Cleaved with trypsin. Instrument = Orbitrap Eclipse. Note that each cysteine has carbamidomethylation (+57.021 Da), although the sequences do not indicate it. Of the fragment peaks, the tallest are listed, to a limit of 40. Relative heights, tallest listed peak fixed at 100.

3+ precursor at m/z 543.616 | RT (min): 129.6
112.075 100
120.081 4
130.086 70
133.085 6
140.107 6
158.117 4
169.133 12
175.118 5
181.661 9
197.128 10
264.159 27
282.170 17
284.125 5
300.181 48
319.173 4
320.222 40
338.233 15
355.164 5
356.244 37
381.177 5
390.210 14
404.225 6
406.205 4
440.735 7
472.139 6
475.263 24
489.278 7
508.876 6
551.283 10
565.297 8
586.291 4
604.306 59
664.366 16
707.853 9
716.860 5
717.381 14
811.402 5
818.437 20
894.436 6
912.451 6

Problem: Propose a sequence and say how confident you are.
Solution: VPPGEALM[Oxidation]TLEAQTR
Confidence in the match: confident, 99%

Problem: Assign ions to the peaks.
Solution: 604.306 = y5; 475.263 = y4; 818.437 = y7; 664.366 = b7; 169.133 = a2; 551.283 = b6; 197.128 = b2; 707.853 = y13-H2O^2; 565.297 = int(PPGEAL); 912.451 = b9; 894.436 = b9-H2O; 404.225 = y3; 716.860 = y13^2; 811.402 = b8; 355.164 = int(PGEA); 381.177 = int(PPGE); 175.118 = y1; 284.125 = int(PGE); 586.291 = y5-H2O

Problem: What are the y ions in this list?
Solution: y1, y3, y4, y5, y7 and y13.

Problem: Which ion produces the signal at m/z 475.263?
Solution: m/z 475.263: y4, the last 4 residues (AQTR), charge 1+.

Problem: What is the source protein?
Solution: Nicotinate-nucleotide pyrophosphorylase [carboxylating] (nadC, P9WJJ7), residues 84 to 98.